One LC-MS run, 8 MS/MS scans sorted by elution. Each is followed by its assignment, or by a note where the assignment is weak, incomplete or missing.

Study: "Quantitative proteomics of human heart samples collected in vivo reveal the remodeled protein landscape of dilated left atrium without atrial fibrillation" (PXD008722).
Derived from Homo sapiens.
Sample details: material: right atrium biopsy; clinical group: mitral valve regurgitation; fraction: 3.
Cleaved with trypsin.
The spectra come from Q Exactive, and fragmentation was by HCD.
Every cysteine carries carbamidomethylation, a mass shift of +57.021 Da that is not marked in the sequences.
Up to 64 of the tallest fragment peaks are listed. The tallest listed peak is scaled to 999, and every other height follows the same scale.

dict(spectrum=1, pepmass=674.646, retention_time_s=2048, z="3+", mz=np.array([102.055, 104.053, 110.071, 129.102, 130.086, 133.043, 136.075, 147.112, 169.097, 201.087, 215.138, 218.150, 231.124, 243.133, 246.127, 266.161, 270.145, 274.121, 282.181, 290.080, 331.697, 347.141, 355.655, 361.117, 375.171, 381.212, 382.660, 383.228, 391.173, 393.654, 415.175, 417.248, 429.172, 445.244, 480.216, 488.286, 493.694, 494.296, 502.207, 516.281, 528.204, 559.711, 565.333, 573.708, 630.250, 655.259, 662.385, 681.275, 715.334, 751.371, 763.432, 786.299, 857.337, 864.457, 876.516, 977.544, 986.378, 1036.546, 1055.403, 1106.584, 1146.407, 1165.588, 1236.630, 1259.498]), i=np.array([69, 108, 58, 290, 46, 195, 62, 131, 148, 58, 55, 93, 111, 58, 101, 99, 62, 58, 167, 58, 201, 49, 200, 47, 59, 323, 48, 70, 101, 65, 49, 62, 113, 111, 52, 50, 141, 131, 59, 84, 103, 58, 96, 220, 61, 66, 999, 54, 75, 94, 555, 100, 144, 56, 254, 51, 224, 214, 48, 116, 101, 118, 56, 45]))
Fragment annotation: 147.112 [y1] | 218.150 [y2] | 381.212 [y3] | 494.296 [y4] | 565.333 [y5] | 662.385 [y6] | 331.697 [y6++] | 763.432 [y7] | 876.516 [y8] | 1036.546 [y9] | 1165.588 [y10] | 1236.630 [y11] | 266.161 [b2] | 655.259 [b5] | 786.299 [b6] | 393.654 [b6++] | 857.337 [b7] | 429.172 [b7++] | 986.378 [b8] | 493.694 [b8++] | 1146.407 [b9] | 573.708 [b9++] | 1259.498 [b10] | 630.250 [b10++] | 129.102 [y1-H2O] | 130.086 [y1-NH3] | 169.097 [int PA] | 201.087 [int AE] | 215.138 [int LT] | 246.127 [int CL-CO] | 270.145 [int TPA] | 274.121 [int CL] | 282.181 [int PAI] | 290.080 [int EC] | 361.117 [int AEC] | 375.171 [int CLT] | 383.228 [int LTPA] | 445.244 [int PAIY] | 516.281 [int PAIYA] | 102.055 [immonium E] | 104.053 [immonium M] | 110.071 [immonium H] | 133.043 [immonium C(cam)] | 136.075 [immonium Y]
Putative IDs:
  KHN[Deamidated]NCMAECLTPAIYAK (confidence 50%)
  KHNN[Deamidated]CMAECLTPAIYAK (confidence 50%)
Positional isomers that this scan does not fully resolve.

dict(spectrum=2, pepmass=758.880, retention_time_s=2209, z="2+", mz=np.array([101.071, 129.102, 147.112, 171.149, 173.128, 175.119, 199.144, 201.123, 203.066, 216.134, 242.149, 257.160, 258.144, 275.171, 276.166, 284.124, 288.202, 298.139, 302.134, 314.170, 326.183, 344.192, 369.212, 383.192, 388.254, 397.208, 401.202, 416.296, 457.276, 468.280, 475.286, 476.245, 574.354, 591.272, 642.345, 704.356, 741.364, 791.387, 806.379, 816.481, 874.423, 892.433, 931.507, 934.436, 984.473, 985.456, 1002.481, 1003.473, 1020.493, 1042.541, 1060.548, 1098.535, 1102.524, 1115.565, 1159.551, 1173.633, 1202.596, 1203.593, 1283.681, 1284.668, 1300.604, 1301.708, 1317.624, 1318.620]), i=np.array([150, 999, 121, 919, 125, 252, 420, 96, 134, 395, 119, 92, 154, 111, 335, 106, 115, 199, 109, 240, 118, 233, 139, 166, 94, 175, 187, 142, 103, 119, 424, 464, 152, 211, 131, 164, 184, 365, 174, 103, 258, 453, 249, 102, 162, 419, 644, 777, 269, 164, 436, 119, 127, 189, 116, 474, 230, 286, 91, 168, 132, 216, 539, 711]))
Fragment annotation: 175.119 [y1] | 276.166 [y2] | 476.245 [y4] | 591.272 [y5] | 704.356 [y6] | 791.387 [y7] | 892.433 [y8] | 1003.473 [y9] | 1203.593 [y11] | 1318.620 [y12] | 199.144 [b2] | 314.170 [b3] | 401.202 [b4] | 874.423 [y8-H2O] | 985.456 [y9-H2O] | 1098.535 [y10-H2O] | 1300.604 [y12-H2O] | 383.192 [b4-H2O] | 171.149 [a2] | 173.128 [int SL-CO] | 201.123 [int SL] | 203.066 [int DS] | 284.124 [int VDS-H2O] | 302.134 [int VDS]
Putative IDs:
  VVDSLQ[Ammonia-loss]TSLDAETR (confidence 70%)

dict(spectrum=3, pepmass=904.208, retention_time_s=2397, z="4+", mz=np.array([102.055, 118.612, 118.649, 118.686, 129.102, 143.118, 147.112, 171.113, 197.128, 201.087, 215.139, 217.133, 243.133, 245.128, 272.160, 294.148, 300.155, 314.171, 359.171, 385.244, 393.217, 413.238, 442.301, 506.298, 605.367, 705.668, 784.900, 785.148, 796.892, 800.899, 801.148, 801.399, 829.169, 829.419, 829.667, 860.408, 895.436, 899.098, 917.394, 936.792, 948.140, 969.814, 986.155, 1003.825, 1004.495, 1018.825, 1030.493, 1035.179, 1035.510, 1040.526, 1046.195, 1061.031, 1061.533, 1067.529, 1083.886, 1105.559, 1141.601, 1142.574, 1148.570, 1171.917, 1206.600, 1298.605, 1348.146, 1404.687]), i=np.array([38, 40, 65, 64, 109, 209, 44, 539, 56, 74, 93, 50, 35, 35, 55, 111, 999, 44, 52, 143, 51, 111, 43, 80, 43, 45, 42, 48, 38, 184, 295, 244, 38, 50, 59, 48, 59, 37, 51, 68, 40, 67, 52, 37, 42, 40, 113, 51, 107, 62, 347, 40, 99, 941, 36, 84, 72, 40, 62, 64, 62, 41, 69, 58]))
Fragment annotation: 147.112 [y1] | 294.148 [y2] | 393.217 [y3] | 506.298 [y4] | 605.367 [y5] | 1141.601 [y10] | 1004.495 [y17++] | 1061.031 [y18++] | 1206.600 [y20++] | 948.140 [y24+++] | 986.155 [y25+++] | 1035.179 [y26+++] | 1067.529 [y27+++] | 829.169 [y28++++] | 1171.917 [y30+++] | 171.113 [b2] | 300.155 [b3] | 413.238 [b4] | 129.102 [y1-H2O] | 442.301 [y4-CH4SO] | 895.436 [y15-H2O++] | 1105.559 [b19-H2O++] | 143.118 [a2] | 272.160 [a3] | 385.244 [a4] | 201.087 [int AE] | 215.139 [int EI-CO] | 217.133 [int PF-CO] | 243.133 [int EI] | 245.128 [int PF] | 314.171 [int AEI] | 359.171 [int PFN] | 102.055 [immonium E] | 829.419 [y28++++ iso1] | 829.667 [y28++++ iso2] | 1035.510 [y26+++ iso1] | 1061.533 [y18++ iso1]
Putative IDs:
  VAEIPFNSTNKYQLSIHEREDSPQSHVLVM[Oxidation]K picked at isotope +1 (confidence 98%)

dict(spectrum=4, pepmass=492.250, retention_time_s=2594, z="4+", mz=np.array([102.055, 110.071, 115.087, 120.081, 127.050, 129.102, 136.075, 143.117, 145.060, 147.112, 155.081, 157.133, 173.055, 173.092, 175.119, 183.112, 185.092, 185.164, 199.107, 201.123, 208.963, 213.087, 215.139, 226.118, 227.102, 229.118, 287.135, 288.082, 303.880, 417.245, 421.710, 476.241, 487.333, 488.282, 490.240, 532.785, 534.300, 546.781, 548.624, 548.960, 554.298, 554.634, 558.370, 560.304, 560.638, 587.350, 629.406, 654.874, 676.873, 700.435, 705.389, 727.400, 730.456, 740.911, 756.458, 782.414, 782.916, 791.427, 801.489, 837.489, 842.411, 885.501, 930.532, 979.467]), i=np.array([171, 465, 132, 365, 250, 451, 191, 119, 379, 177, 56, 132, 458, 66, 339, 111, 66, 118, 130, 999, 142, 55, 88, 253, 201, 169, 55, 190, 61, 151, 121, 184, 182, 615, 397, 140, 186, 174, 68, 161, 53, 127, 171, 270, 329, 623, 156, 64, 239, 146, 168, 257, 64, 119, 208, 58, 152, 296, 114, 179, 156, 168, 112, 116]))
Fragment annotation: 175.119 [y1] | 417.245 [y3] | 488.282 [y4] | 587.350 [y5] | 700.435 [y6] | 837.489 [y7] | 676.873 [y11++] | 727.400 [y12++] | 791.427 [y13++] | 560.304 [y14+++] | 173.055 [b2] | 288.082 [b3] | 287.135 [y2-NH3] | 782.414 [y13-H2O++] | 782.916 [y13-NH3++] | 145.060 [a2] | 102.055 [immonium E] | 110.071 [immonium H] | 120.081 [immonium F] | 560.638 [y14+++ iso1]
Putative IDs:
  N[Deamidated]GDPQTPRFDHLVAIER (confidence 90%)

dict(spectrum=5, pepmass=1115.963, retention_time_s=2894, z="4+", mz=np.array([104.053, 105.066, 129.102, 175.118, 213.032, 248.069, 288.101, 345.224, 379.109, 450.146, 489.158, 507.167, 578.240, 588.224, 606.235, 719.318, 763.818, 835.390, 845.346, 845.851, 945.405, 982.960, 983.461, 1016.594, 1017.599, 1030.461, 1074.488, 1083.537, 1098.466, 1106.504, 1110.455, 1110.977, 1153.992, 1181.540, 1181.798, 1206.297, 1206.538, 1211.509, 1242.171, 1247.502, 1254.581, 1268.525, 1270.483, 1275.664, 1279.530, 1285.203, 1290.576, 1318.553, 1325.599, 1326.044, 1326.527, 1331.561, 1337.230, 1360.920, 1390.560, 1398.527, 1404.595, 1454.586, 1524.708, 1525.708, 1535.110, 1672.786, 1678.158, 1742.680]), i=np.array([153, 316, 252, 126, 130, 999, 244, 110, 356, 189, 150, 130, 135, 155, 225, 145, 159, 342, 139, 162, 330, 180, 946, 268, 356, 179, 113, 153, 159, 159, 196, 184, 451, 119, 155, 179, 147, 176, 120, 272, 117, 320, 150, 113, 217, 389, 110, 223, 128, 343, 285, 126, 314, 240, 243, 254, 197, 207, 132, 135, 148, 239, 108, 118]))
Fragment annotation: 175.118 [y1] | 345.224 [y3] | 835.390 [y7] | 1110.455 [y9] | 1270.483 [y10] | 1398.527 [y11] | 763.818 [y12++] | 845.346 [y13++] | 945.405 [y15++] | 1030.461 [y17++] | 1153.992 [y19++] | 1211.509 [y20++] | 1268.525 [y21++] | 1326.044 [y22++] | 1390.560 [y23++] | 1454.586 [y25++] | 1678.158 [y29++] | 1742.680 [y30++] | 1247.502 [y33+++] | 1285.203 [y34+++] | 1337.230 [y36+++] | 1360.920 [y37+++] | 1404.595 [y38+++] | 248.069 [b2] | 379.109 [b3] | 450.146 [b4] | 507.167 [b5] | 606.235 [b6] | 719.318 [b7] | 1290.576 [b13] | 489.158 [b5-H2O] | 588.224 [b6-H2O] | 578.240 [a6] | 104.053 [immonium M] | 845.851 [y13++ iso1]
Putative IDs:
  SCMAGVLGAKEGETCGAEDNDSCGISLYKQCCDCCGLGLR picked at isotope +2 (confidence 99%)

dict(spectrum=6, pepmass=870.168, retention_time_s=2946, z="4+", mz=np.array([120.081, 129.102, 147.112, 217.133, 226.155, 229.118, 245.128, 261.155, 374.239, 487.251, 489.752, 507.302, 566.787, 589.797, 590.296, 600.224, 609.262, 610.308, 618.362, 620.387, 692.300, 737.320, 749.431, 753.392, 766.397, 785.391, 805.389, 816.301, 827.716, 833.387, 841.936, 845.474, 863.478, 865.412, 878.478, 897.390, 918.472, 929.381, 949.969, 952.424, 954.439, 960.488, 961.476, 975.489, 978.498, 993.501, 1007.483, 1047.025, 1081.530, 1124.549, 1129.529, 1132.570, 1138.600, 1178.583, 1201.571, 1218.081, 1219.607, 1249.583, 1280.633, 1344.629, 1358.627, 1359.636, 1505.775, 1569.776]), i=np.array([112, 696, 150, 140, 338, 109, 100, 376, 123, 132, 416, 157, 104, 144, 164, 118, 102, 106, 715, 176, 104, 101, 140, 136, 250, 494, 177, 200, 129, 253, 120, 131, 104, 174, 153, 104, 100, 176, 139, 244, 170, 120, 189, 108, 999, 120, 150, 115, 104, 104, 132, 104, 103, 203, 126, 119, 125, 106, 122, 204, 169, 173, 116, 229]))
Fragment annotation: 147.112 [y1] | 261.155 [y2] | 374.239 [y3] | 618.362 [y5] | 878.478 [y7] | 993.501 [y8] | 1124.549 [y9] | 1344.629 [y11] | 1569.776 [y13] | 785.391 [y13++] | 841.936 [y14++] | 949.969 [y16++] | 1007.483 [y17++] | 1249.583 [y22++] | 833.387 [y22+++] | 507.302 [b4] | 620.387 [b5] | 749.431 [b6] | 863.478 [b7] | 978.498 [b8] | 489.752 [b8++] | 1132.570 [b10] | 566.787 [b10++] | 1219.607 [b11] | 610.308 [b11++] | 897.390 [b16++] | 129.102 [y1-H2O] | 975.489 [y8-H2O] | 1280.633 [y11-CH4SO] | 1505.775 [y13-CH4SO] | 753.392 [y13-CH4SO++] | 960.488 [b8-H2O] | 961.476 [b8-NH3] | 865.412 [p-NH3++++] | 217.133 [int PF-CO] | 226.155 [int PK] | 229.118 [int DI] | 245.128 [int PF] | 600.224 [int PGSNED] | 120.081 [immonium F]
Putative IDs:
  IKQHLENDPGSNEDTDIPKGYMDLM[Oxidation]PFINK picked at isotope +2 (confidence 98%)

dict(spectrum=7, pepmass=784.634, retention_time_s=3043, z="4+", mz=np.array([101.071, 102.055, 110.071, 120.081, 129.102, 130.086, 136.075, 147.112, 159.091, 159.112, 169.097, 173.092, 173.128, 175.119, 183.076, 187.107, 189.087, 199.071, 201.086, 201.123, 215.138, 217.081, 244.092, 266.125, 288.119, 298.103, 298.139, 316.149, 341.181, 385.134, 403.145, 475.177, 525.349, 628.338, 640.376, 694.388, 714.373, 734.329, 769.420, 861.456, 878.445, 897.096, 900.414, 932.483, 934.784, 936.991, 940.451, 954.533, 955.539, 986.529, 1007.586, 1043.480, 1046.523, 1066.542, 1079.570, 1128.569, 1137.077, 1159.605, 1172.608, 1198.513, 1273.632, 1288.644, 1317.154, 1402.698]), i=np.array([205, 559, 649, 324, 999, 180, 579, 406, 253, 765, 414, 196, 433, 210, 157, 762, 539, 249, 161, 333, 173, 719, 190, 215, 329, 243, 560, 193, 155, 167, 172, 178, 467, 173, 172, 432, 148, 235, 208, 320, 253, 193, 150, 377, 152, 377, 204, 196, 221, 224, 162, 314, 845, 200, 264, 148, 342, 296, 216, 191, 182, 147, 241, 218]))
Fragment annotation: 147.112 [y1] | 525.349 [y4] | 640.376 [y5] | 769.420 [y6] | 932.483 [y7] | 1046.523 [y8] | 1159.605 [y9] | 1288.644 [y10] | 1402.698 [y11] | 936.991 [y15++] | 986.529 [y16++] | 1079.570 [y17++] | 1137.077 [y18++] | 1172.608 [y19++] | 187.107 [b2] | 316.149 [b3] | 129.102 [y1-H2O] | 130.086 [y1-NH3] | 1128.569 [y18-NH3++] | 169.097 [b2-H2O] | 298.139 [b3-H2O] | 159.112 [a2] | 173.092 [int EA-CO] | 173.128 [int VT-CO] | 183.076 [int EA-H2O] | 189.087 [int SE-CO] | 199.071 [int SE-H2O] | 201.086 [int EA] | 201.123 [int VT] | 217.081 [int SE] | 244.092 [int NE] | 288.119 [int SEA] | 403.145 [int SEAD] | 101.071 [immonium Q] | 102.055 [immonium E] | 110.071 [immonium H] | 136.075 [immonium Y] | 159.091 [immonium W]
Putative IDs:
  VSEADSSNADWVTKQLNEINYEDHKLK picked at isotope +2 (confidence 98%)

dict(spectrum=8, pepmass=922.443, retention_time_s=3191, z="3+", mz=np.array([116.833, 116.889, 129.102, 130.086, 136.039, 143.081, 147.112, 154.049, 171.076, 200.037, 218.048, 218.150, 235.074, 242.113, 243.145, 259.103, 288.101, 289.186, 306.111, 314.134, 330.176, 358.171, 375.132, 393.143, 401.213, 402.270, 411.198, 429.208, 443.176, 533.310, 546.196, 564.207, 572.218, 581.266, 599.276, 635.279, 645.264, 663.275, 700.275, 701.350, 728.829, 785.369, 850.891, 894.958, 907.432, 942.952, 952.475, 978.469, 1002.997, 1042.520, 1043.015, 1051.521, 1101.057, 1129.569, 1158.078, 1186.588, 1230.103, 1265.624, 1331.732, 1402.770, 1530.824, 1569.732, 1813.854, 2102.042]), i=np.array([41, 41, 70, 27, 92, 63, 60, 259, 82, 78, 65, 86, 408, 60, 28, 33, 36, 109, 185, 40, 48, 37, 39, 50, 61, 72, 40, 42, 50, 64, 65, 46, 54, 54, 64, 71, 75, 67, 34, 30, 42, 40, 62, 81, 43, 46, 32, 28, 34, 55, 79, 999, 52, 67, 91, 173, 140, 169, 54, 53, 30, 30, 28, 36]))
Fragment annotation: 147.112 [y1] | 218.150 [y2] | 289.186 [y3] | 402.270 [y4] | 533.310 [y5] | 1331.732 [y12] | 1402.770 [y13] | 1530.824 [y14] | 894.958 [y16++] | 952.475 [y17++] | 1002.997 [y18++] | 2102.042 [y19] | 1051.521 [y19++] | 1101.057 [y20++] | 1129.569 [y21++] | 1158.078 [y22++] | 1186.588 [y23++] | 1230.103 [y24++] | 1265.624 [y25++] | 235.074 [b2] | 306.111 [b3] | 393.143 [b4] | 564.207 [b7] | 663.275 [b8] | 129.102 [y1-H2O] | 130.086 [y1-NH3] | 1042.520 [y19-H2O++] | 1043.015 [y19-NH3++] | 171.076 [b2-CH4SO] | 242.113 [b3-CH4SO] | 288.101 [b3-H2O] | 375.132 [b4-H2O] | 546.196 [b7-H2O] | 599.276 [b8-CH4SO] | 645.264 [b8-H2O] | 635.279 [a8] | 143.081 [int AA] | 259.103 [int SGGG] | 314.134 [int PTD] | 358.171 [int QATG] | 443.176 [int PTDE] | 572.218 [int PTDEE] | 700.275 [int PTDEEQ]
Putative IDs:
  SM[Oxidation]ASGGGVPTDEEQATGLEREIMLAAK picked at isotope +1 (confidence 99%)